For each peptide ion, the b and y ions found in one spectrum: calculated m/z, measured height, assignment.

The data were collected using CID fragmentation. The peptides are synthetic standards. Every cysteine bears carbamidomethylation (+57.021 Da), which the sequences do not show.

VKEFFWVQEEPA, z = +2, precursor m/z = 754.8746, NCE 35
228.171(20) b2; 357.213(30) b3; 445.193(30) y4; 504.282(70) b4; 573.251(320) y5;
597.303(60) b9²⁺; 651.350(240) b5; 661.824(230) b10²⁺; 672.320(250) y6; 710.351(240) b11²⁺;
837.429(210) b6; 858.399(180) y7; 936.498(589) b7; 1005.468(60) y8; 1064.556(170) b8;
1152.536(60) y9; 1193.599(60) b9; 1322.642(999) b10

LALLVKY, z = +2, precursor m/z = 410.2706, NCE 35
182.081(320) y1; 185.128(450) b2; 298.213(320) b3; 310.176(130) y2; 318.210(160) y5²⁺;
319.734(120) b6²⁺; 353.729(20) y6²⁺; 411.297(10) b4; 510.365(350) b5; 522.329(290) y4;
635.413(999) y5; 638.460(380) b6; 706.450(90) y6

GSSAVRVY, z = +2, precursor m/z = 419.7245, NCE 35
145.061(57) b2; 182.081(207) y1; 232.093(38) b3; 281.150(151) y2; 303.130(132) b4;
304.182(38) y5²⁺; 329.188(57) b7²⁺; 347.698(320) y6²⁺; 391.214(38) y7²⁺; 402.198(999) b5;
437.251(302) y3; 536.319(509) y4; 558.299(170) b6; 607.356(170) y5; 657.368(415) b7;
694.388(226) y6

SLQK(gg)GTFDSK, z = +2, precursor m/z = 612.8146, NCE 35
201.123(90) b2; 234.145(390) y2; 329.182(80) b3; 349.172(180) y3; 438.732(20) b7²⁺;
448.727(10) y7²⁺; 496.240(250) y4; 512.757(619) y8²⁺; 539.762(30) b9²⁺; 569.299(170) y9²⁺;
571.320(430) b4; 597.288(200) y5; 628.341(60) b5; 654.309(999) y6; 729.389(110) b6;
876.457(120) b7; 896.447(599) y7; 991.484(450) b8; 1024.506(180) y8; 1078.516(90) b9

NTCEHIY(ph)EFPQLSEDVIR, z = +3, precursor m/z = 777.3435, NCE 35
288.203(30) y2; 316.174(20) y5²⁺; 359.690(30) y6²⁺; 376.129(20) b3; 387.271(50) y3;
416.232(30) y7²⁺; 480.261(20) y8²⁺; 499.676(30) b7²⁺; 502.298(100) y4; 505.171(20) b4;
528.788(999) y9²⁺; 564.197(100) b8²⁺; 602.322(190) y10²⁺; 631.341(260) y5; 637.731(140) b9²⁺;
642.230(40) b5; 666.843(40) y11²⁺; 686.257(160) b10²⁺; 718.373(579) y6; 750.287(559) b11²⁺;
755.314(220) b6; 788.358(20) y12²⁺; 806.829(579) b12²⁺; 831.457(360) y7; 844.900(30) y13²⁺;
850.345(210) b13²⁺; 913.430(20) y14²⁺; 914.866(100) b14²⁺; 959.516(140) y8; 972.380(90) b15²⁺;
977.951(40) y15²⁺; 998.344(50) b7; 1021.914(70) b16²⁺; 1056.568(300) y9; 1057.966(180) y16²⁺;
1078.456(290) b17²⁺; 1108.490(30) y17²⁺; 1127.386(180) b8; 1274.455(619) b9

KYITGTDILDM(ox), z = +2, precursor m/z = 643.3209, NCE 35
281.080(450) y2; 282.163(30) b5²⁺; 292.166(20) b2; 394.164(390) y3; 405.250(330) b3;
446.742(10) b8²⁺; 503.284(20) b9²⁺; 506.297(210) b4; 507.248(140) y4; 560.798(80) b10²⁺;
563.319(70) b5; 622.275(290) y5; 664.366(240) b6; 723.323(50) y6; 779.393(140) b7;
780.344(260) y7; 881.392(789) y8; 892.477(719) b8; 994.476(60) y9; 1005.562(999) b9;
1120.589(569) b10; 1157.539(10) y10

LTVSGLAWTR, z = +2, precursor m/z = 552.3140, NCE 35
175.119(60) y1; 215.139(260) b2; 276.167(220) y2; 314.207(30) b3; 395.714(30) y7²⁺;
401.239(200) b4; 445.248(470) y8²⁺; 458.261(70) b5; 462.246(649) y3; 495.772(90) y9²⁺;
533.283(779) y4; 571.345(120) b6; 642.382(140) b7; 646.367(270) y5; 703.389(669) y6;
790.421(999) y7; 828.461(60) b8; 889.489(869) y8; 929.509(30) b9; 990.537(60) y9

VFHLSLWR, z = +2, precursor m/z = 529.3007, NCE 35
247.144(20) b2; 361.198(30) y2; 384.203(190) b3; 406.232(999) y6²⁺; 474.282(40) y3;
479.767(160) y7²⁺; 497.287(90) b4; 561.314(260) y4; 584.319(20) b5; 674.398(270) y5;
697.403(20) b6; 811.457(140) y6; 883.482(20) b7

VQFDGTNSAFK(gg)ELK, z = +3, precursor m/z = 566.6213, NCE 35
228.134(80) b2; 260.197(20) y2; 375.203(10) b3; 389.239(30) y3; 468.761(10) y7²⁺;
525.783(10) y8²⁺; 547.251(20) b5; 604.817(30) y10²⁺; 631.377(30) y4; 662.331(80) y11²⁺;
719.833(20) b12²⁺; 735.865(999) y12²⁺; 762.342(10) b7; 778.446(70) y5; 799.894(20) y13²⁺;
849.483(20) y6

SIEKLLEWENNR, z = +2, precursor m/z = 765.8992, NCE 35
289.162(20) y2; 330.166(40) b3; 403.205(120) y3; 458.261(70) b4; 500.279(30) b8²⁺;
532.247(200) y4; 537.272(10) y8²⁺; 571.345(350) b5; 601.320(330) y9²⁺; 665.841(330) y10²⁺;
684.429(240) b6; 718.327(779) y5; 722.383(20) y11²⁺; 813.472(260) b7; 847.369(679) y6;
960.453(999) y7; 999.551(90) b8; 1073.537(609) y8; 1128.594(70) b9; 1201.632(80) y9;
1242.636(20) b10; 1330.675(50) y10; 1356.679(20) b11

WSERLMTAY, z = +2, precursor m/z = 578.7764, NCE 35
182.081(357) y1; 253.118(342) y2; 274.119(57) b2; 336.677(14) b5²⁺; 354.166(257) y3;
402.197(29) b6²⁺; 403.161(14) b3; 452.721(114) b7²⁺; 485.206(100) y4; 488.239(999) b8²⁺;
559.262(114) b4; 598.291(29) y5; 672.346(185) b5; 754.392(86) y6; 803.387(856) b6;
883.434(214) y7; 904.435(585) b7; 970.466(114) y8; 975.472(913) b8

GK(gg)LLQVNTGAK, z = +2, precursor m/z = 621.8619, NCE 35
218.150(10) y2; 275.171(50) y3; 300.167(210) b2; 376.219(80) y4; 413.251(480) b3;
472.282(10) y9²⁺; 490.262(350) y5; 526.335(420) b4; 589.330(519) y6; 593.351(150) y10²⁺;
654.393(170) b5; 717.389(629) y7; 753.462(240) b6; 830.473(999) y8; 867.505(70) b7;
943.557(899) y9; 968.552(60) b8; 1025.574(20) b9; 1096.611(80) b10

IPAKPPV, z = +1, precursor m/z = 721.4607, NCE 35
211.144(20) b2; 215.139(70) y2; 282.181(130) b3; 312.192(849) y3; 410.276(999) b4;
440.287(130) y4; 507.329(90) b5; 511.324(40) y5; 604.382(100) b6; 608.377(60) y6